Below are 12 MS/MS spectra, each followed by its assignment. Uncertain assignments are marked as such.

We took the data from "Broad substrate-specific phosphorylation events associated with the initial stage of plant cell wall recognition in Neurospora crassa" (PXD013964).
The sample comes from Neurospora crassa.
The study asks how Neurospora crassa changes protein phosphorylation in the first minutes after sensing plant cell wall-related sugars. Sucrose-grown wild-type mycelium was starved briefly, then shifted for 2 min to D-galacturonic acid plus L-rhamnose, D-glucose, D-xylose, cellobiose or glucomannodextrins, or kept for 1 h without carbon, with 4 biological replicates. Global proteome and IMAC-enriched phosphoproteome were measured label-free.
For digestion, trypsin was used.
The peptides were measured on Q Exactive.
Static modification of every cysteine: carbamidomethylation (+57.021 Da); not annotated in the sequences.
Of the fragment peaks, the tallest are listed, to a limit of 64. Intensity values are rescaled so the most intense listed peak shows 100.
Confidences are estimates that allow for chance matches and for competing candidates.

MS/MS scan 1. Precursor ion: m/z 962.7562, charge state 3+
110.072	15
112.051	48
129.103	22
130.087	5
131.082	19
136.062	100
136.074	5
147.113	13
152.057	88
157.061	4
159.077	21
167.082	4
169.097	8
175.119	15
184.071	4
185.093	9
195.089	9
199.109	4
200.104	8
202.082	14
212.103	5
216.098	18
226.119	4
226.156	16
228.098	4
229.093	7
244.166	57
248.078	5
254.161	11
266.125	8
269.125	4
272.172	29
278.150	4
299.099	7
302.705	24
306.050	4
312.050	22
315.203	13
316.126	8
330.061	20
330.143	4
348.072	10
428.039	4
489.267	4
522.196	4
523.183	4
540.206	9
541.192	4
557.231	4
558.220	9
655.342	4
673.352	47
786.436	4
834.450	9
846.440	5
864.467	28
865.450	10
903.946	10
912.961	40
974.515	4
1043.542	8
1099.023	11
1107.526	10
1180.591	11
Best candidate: SASNNTPGNNYSSSNIHS[+79.9663]STLPSSSAPK
Estimated confidence: moderate
Assignments: 147.113 [y(1)], 244.166 [y(2)], 315.203 [y(3)], 489.267 [y(5)], 673.352 [y(7)], 786.436 [y(8)], 974.515 [y(10)], 159.077 [b(2)], 129.103 [y(1)-H2O], 130.087 [y(1)-NH3], 226.156 [y(2)-H2O], 655.342 [y(7)-H2O], 1043.542 [y(11)-H3PO4], 1180.591 [y(12)-H3PO4], 1107.526 [y(22)-H3PO4 2+], 228.098 [b(3)-H2O], 557.231 [b(6)-H2O], 558.220 [b(6)-NH3], 131.082 [a(2)], 269.125 [internal-PGN], 316.126 [internal-SNN], 330.143 [internal-NNT], 110.072 [immonium H], 136.074 [immonium Y]

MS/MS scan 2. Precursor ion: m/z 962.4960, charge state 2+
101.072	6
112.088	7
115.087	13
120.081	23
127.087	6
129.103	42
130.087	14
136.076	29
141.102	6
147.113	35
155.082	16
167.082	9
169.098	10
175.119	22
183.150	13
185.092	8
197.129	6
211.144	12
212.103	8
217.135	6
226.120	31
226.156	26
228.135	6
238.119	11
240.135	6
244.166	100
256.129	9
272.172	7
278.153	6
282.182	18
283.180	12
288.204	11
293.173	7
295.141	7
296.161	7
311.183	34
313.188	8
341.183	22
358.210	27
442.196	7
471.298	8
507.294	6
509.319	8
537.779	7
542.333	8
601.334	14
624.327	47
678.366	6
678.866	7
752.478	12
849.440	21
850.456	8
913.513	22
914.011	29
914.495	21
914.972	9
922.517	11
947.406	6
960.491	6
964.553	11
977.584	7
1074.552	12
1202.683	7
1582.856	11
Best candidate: GPRPFS[+79.9663]PQPQPLALNPK
Estimated confidence: very high
Modified residues: phosphorylation on S6
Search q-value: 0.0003
Assignments: 147.113 [y(1)], 244.166 [y(2)], 358.210 [y(3)], 471.298 [y(4)], 542.333 [y(5)], 752.478 [y(7)], 977.584 [y(9)], 1202.683 [y(11)], 155.082 [b(2)], 311.183 [b(3)], 947.406 [b(8)], 129.103 [y(1)-H2O], 130.087 [y(1)-NH3], 226.156 [y(2)-H2O], 341.183 [y(3)-NH3], 293.173 [b(3)-H2O], 624.327 [b(6)-H3PO4], 849.440 [b(8)-H3PO4], 1074.552 [b(10)-H3PO4], 537.779 [b(10)-H3PO4 2+], 678.366 [b(13)-H3PO4 2+], 1582.856 [b(15)-H3PO4], 127.087 [a(2)], 913.513 [precursor-H3PO4 2+], 183.150 [internal-PL-CO], 211.144 [internal-PL], 212.103 [internal-NP], 226.120 [internal-PQ], 228.135 [internal-LN], 282.182 [internal-PLA], 507.294 [internal-PQPLA], 101.072 [immonium Q], 112.088 [immonium R-NH3], 120.081 [immonium F], 678.866 [b(13)-H3PO4 2+ iso1], 914.011 [precursor-H3PO4 2+ iso1]

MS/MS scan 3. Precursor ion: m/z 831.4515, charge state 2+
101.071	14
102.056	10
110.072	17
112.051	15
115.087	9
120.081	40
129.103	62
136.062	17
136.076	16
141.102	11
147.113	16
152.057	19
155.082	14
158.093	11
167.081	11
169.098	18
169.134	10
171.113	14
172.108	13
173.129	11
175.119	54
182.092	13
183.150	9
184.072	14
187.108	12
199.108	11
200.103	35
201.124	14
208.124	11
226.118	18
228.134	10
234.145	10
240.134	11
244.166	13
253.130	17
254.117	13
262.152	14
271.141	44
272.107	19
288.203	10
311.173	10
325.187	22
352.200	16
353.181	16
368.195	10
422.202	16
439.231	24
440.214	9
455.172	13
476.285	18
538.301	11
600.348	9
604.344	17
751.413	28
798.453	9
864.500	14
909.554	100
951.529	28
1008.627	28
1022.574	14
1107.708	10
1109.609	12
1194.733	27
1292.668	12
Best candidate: QAAVSVVPTAS[+79.9663]ALVIR
Estimated confidence: moderate
Also possible: QAAVSVVPT[+79.9663]ASALVIR, very low
Assignments for the leading candidate: 175.119 [y(1)], 288.203 [y(2)], 200.103 [b(2)], 271.141 [b(3)], 158.093 [y(1)-NH3], 909.554 [y(9)-H3PO4], 1008.627 [y(10)-H3PO4], 1107.708 [y(11)-H3PO4], 1194.733 [y(12)-H3PO4], 182.092 [b(2)-H2O], 253.130 [b(3)-H2O], 254.117 [b(3)-NH3], 352.200 [b(4)-H2O], 353.181 [b(4)-NH3], 439.231 [b(5)-H2O], 440.214 [b(5)-NH3], 538.301 [b(6)-H2O], 101.071 [a(1)], 172.108 [a(2)]

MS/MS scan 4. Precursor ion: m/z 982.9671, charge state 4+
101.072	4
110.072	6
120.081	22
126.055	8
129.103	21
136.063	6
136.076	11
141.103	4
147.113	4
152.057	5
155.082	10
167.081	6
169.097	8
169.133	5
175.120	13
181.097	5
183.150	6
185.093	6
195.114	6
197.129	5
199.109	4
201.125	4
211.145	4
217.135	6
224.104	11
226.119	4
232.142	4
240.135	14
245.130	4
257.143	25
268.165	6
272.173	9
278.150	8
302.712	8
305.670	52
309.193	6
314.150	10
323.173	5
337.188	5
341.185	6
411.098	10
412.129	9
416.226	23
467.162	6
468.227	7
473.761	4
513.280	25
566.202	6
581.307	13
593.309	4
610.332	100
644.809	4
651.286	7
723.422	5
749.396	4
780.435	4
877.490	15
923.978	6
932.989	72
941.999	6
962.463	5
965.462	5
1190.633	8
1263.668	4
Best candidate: EKTPPPEDAAVNPLHQTLAYDATT[+79.9663]PFS[+79.9663]PGLPPPSGR
Estimated confidence: low
Also possible: EKT[+79.9663]PPPEDAAVNPLHQTLAYDATTPFS[+79.9663]PGLPPPSGR, very low; EKTPPPEDAAVNPLHQTLAYDAT[+79.9663]TPFS[+79.9663]PGLPPPSGR, very low; EKTPPPEDAAVNPLHQT[+79.9663]LAYDATTPFS[+79.9663]PGLPPPSGR, very low
Assignments for the leading candidate: 175.120 [y(1)], 232.142 [y(2)], 416.226 [y(4)], 513.280 [y(5)], 257.143 [y(5) 2+], 610.332 [y(6)], 305.670 [y(6) 2+], 723.422 [y(7)], 780.435 [y(8)], 877.490 [y(9)], 644.809 [y(12) 2+], 965.462 [b(9)], 962.463 [b(26) 3+], 593.309 [y(6)-NH3], 473.761 [y(10)-H3PO4 2+], 1190.633 [y(12)-H3PO4], 240.135 [b(2)-H2O], 341.185 [b(3)-H2O], 155.082 [internal-PG], 167.081 [internal-PS-H2O], 181.097 [internal-TP-H2O], 183.150 [internal-PL-CO], 185.093 [internal-PS], 195.114 [internal-PP], 199.109 [internal-TP], 211.145 [internal-PL], 217.135 [internal-PF-CO], 245.130 [internal-PF], 268.165 [internal-PGL], 412.129 [internal-PFS[+79.9663]], 566.202 [internal-PFS[+79.9663]PG], 101.072 [immonium Q], 110.072 [immonium H], 120.081 [immonium F], 136.076 [immonium Y]

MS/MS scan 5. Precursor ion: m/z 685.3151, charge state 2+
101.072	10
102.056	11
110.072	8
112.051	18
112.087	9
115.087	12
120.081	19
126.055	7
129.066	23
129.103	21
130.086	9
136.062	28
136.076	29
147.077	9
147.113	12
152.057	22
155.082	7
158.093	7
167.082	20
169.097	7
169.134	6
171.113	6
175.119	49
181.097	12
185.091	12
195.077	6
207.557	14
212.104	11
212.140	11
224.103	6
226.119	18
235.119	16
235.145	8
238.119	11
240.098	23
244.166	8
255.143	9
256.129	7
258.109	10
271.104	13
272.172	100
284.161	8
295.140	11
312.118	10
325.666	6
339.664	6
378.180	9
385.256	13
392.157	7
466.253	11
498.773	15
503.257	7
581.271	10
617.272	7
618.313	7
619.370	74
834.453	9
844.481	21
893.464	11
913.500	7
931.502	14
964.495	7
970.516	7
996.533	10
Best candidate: EQT[+79.9663]SPQPHIPR
Estimated confidence: moderate
Also possible: EQTS[+79.9663]PQPHIPR, very low
Assignments for the leading candidate: 175.119 [y(1)], 272.172 [y(2)], 385.256 [y(3)], 619.370 [y(5)], 844.481 [y(7)], 931.502 [y(8)], 258.109 [b(2)], 158.093 [y(1)-NH3], 255.143 [y(2)-NH3], 913.500 [y(8)-H2O], 240.098 [b(2)-H2O], 102.056 [a(1)], 101.072 [immonium Q], 110.072 [immonium H], 112.087 [immonium R-NH3]

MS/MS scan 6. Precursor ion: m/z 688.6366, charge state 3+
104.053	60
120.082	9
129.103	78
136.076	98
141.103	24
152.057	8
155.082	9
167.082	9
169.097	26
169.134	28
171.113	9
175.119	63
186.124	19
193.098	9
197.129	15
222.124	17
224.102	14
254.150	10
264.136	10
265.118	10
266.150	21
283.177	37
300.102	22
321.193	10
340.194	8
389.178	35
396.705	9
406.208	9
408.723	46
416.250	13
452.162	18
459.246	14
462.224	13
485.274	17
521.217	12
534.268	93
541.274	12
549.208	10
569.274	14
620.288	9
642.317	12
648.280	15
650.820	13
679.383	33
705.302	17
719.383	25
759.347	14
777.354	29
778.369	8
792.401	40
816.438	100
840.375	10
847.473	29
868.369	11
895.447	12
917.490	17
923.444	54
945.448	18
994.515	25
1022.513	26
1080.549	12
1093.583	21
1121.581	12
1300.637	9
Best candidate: [-17.0265]-QGMT[+79.9663]SPVGYYTPGKPFDR
Estimated confidence: low
Also possible: [-17.0265]-QGMTS[+79.9663]PVGYYTPGKPFDR, low
Assignments for the leading candidate: 175.119 [y(1)], 534.268 [y(4)], 719.383 [y(6)], 816.438 [y(7)], 408.723 [y(7) 2+], 917.490 [y(8)], 459.246 [y(8) 2+], 1080.549 [y(9)], 1300.637 [y(11)], 650.820 [y(11) 2+], 792.401 [y(14) 2+], 300.102 [b(3)], 155.082 [internal-PG], 169.134 [internal-PV-CO], 186.124 [internal-GK], 197.129 [internal-PV], 254.150 [internal-PVG], 265.118 [internal-YT], 283.177 [internal-PGK], 104.053 [immonium M], 120.082 [immonium F], 136.076 [immonium Y]

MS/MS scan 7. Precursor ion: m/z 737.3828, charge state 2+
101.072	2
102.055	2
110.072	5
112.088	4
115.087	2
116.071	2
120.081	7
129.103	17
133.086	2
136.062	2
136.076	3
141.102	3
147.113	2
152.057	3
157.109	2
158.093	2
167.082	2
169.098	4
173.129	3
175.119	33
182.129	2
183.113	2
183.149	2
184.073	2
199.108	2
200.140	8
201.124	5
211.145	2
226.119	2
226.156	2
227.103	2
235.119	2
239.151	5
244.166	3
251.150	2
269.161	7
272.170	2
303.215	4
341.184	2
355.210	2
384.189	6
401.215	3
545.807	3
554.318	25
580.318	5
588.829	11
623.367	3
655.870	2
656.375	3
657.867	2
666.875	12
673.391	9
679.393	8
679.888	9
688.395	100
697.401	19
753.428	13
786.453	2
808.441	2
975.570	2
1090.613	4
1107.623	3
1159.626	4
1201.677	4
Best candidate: AKS[+79.9663]PTRPAALPER
Estimated confidence: very high
Modified residues: phosphorylation on S3
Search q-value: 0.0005
Assignments: 175.119 [y(1)], 401.215 [y(3)], 656.375 [y(6)], 753.428 [y(7)], 1107.623 [y(10)], 554.318 [y(10) 2+], 200.140 [b(2)], 157.109 [y(1)-H2O], 158.093 [y(1)-NH3], 384.189 [y(3)-NH3], 1090.613 [y(10)-NH3], 545.807 [y(10)-NH3 2+], 588.829 [y(11)-H3PO4 2+], 182.129 [b(2)-H2O], 183.113 [b(2)-NH3], 269.161 [b(3)-H3PO4], 623.367 [b(6)-H3PO4], 975.570 [b(10)-H3PO4], 1201.677 [b(12)-H3PO4], 688.395 [precursor-H3PO4 2+], 141.102 [internal-PA-CO], 169.098 [internal-PA], 183.149 [internal-LP-CO], 199.108 [internal-PT], 211.145 [internal-LP], 227.103 [internal-PE], 355.210 [internal-PTR], 102.055 [immonium E], 112.088 [immonium R-NH3]

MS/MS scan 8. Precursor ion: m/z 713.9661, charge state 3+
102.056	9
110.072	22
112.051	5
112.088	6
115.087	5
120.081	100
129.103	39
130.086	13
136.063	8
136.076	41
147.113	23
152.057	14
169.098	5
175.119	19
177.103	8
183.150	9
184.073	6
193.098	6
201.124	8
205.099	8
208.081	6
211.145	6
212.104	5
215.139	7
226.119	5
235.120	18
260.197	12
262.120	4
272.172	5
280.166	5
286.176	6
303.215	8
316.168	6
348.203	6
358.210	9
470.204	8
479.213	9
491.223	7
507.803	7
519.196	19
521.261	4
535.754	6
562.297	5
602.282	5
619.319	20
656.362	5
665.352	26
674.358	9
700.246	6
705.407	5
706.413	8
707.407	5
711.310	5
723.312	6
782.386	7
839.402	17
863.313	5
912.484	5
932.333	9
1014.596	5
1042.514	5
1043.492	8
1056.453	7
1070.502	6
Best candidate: RDS[+79.9663]GFGYSFGFGYGGSDRK
Estimated confidence: high
Modified residues: phosphorylation on S3
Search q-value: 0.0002
Assignments: 147.113 [y(1)], 303.215 [y(2)], 562.297 [y(5)], 619.319 [y(6)], 782.386 [y(7)], 839.402 [y(8)], 1043.492 [y(10)], 700.246 [b(6)], 863.313 [b(7)], 129.103 [y(1)-H2O], 130.086 [y(1)-NH3], 932.333 [b(8)-H2O], 1056.453 [b(10)-H3PO4], 262.120 [internal-GFG], 112.088 [immonium R-NH3], 120.081 [immonium F], 136.076 [immonium Y]

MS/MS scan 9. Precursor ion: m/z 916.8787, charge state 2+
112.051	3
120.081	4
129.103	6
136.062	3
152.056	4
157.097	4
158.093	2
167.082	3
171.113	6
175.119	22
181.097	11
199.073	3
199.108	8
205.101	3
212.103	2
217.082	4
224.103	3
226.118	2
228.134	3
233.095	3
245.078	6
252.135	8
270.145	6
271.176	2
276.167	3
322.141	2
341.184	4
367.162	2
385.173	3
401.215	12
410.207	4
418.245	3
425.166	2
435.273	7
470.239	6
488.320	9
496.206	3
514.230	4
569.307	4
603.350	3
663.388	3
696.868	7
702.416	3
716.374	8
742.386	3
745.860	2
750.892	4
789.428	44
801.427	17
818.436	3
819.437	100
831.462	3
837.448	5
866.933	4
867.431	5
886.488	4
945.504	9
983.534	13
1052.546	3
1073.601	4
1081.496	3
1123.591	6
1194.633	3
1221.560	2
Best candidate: DEPTAAS[+79.9663]PGLFVS[+79.9663]PER
Estimated confidence: moderate
Also possible: DEPT[+79.9663]AASPGLFVS[+79.9663]PER, very low
Assignments for the leading candidate: 175.119 [y(1)], 401.215 [y(3)], 1081.496 [y(9)], 245.078 [b(2)], 158.093 [y(1)-NH3], 470.239 [y(4)-H3PO4], 569.307 [y(5)-H3PO4], 716.374 [y(6)-H3PO4], 886.488 [y(8)-H3PO4], 983.534 [y(9)-H3PO4], 1221.560 [y(11)-H3PO4], 745.860 [y(14)-H3PO4 2+], 425.166 [b(4)-H2O], 496.206 [b(5)-H2O], 217.082 [a(2)], 252.135 [internal-PTA-H2O], 270.145 [internal-PTA], 341.184 [internal-PTAA], 120.081 [immonium F]

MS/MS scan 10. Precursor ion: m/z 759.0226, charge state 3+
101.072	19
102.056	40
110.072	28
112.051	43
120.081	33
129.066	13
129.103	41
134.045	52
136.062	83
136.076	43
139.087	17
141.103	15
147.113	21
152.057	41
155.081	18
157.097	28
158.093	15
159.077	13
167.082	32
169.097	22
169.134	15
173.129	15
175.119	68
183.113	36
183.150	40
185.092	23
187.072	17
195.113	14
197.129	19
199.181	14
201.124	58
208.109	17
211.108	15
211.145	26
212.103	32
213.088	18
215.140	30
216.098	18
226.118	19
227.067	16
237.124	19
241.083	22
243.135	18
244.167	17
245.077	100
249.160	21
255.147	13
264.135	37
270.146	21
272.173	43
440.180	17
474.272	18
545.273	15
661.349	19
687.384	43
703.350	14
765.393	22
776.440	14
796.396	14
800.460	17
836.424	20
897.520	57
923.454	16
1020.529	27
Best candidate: ELASQASS[+79.9663]PPDNTPLGSSALPR
Estimated confidence: very low
Also possible: ELAS[+79.9663]QASSPPDNTPLGSSALPR, very low; ELASQASSPPDNT[+79.9663]PLGSSALPR, very low; ELASQAS[+79.9663]SPPDNTPLGSSALPR, very low
Assignments for the leading candidate: 175.119 [y(1)], 272.173 [y(2)], 687.384 [y(7)], 800.460 [y(8)], 897.520 [y(9)], 243.135 [b(2)], 158.093 [y(1)-NH3], 255.147 [y(2)-NH3], 102.056 [a(1)], 215.140 [a(2)], 101.072 [immonium Q]

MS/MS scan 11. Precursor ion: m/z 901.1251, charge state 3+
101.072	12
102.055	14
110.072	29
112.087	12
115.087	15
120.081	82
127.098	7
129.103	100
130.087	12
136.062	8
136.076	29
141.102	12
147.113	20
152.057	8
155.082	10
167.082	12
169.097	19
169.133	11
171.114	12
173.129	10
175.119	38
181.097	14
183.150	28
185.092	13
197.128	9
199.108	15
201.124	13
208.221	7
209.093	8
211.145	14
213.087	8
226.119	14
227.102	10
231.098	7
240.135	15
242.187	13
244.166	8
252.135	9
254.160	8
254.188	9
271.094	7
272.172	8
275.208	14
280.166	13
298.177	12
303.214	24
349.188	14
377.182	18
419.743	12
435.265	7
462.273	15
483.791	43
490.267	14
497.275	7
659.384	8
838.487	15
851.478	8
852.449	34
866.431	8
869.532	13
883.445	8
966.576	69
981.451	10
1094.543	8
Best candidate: EPAPLSLFDGS[+79.9663]PTTELPPIQLDRK
Estimated confidence: low
Also possible: EPAPLSLFDGSPTT[+79.9663]ELPPIQLDRK, very low; EPAPLSLFDGSPT[+79.9663]TELPPIQLDRK, very low
Assignments for the leading candidate: 147.113 [y(1)], 303.214 [y(2)], 659.384 [y(5)], 435.265 [y(7) 2+], 966.576 [y(8)], 483.791 [y(8) 2+], 866.431 [y(15) 2+], 227.102 [b(2)], 129.103 [y(1)-H2O], 130.087 [y(1)-NH3], 209.093 [b(2)-H2O], 377.182 [b(4)-H2O], 490.267 [b(5)-H2O], 102.055 [a(1)], 199.108 [a(2)], 280.166 [internal-PLS-H2O], 298.177 [internal-PLS], 101.072 [immonium Q], 112.087 [immonium R-NH3], 120.081 [immonium F]

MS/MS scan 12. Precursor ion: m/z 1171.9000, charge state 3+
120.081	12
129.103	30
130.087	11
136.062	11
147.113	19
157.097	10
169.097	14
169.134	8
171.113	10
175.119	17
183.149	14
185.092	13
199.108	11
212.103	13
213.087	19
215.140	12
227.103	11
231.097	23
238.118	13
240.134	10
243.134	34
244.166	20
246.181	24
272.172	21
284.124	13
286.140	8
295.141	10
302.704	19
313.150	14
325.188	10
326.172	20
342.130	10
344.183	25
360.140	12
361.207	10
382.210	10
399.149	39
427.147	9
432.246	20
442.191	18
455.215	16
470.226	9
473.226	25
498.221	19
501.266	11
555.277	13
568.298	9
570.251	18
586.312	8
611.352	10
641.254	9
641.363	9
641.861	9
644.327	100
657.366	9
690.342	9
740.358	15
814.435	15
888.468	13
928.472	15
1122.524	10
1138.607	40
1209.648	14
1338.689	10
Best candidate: IETELPSQEQAVESVT[+79.9663]PTGVEAPLNGLPDADVK
Estimated confidence: moderate
Also possible: IETELPSQEQAVESVTPT[+79.9663]GVEAPLNGLPDADVK, very low
Assignments for the leading candidate: 147.113 [y(1)], 246.181 [y(2)], 361.207 [y(3)], 432.246 [y(4)], 644.327 [y(6)], 814.435 [y(8)], 928.472 [y(9)], 1138.607 [y(11)], 1209.648 [y(12)], 1338.689 [y(13)], 243.134 [b(2)], 344.183 [b(3)], 473.226 [b(4)], 586.312 [b(5)], 129.103 [y(1)-H2O], 130.087 [y(1)-NH3], 888.468 [y(18)-H3PO4 2+], 326.172 [b(3)-H2O], 455.215 [b(4)-H2O], 568.298 [b(5)-H2O], 215.140 [a(2)], 157.097 [internal-GV], 169.097 [internal-AP], 171.113 [internal-AV], 185.092 [internal-PS], 199.108 [internal-PT], 213.087 [internal-PD], 231.097 [internal-ET], 284.124 [internal-PDA], 286.140 [internal-GVE], 295.141 [internal-PSQ-H2O], 313.150 [internal-PSQ], 325.188 [internal-PLN], 342.130 [internal-ETE-H2O], 360.140 [internal-ETE], 382.210 [internal-PLNG], 399.149 [internal-PDAD], 442.191 [internal-PSQE], 498.221 [internal-PDADV], 555.277 [internal-PTGVEA], 570.251 [internal-PSQEQ]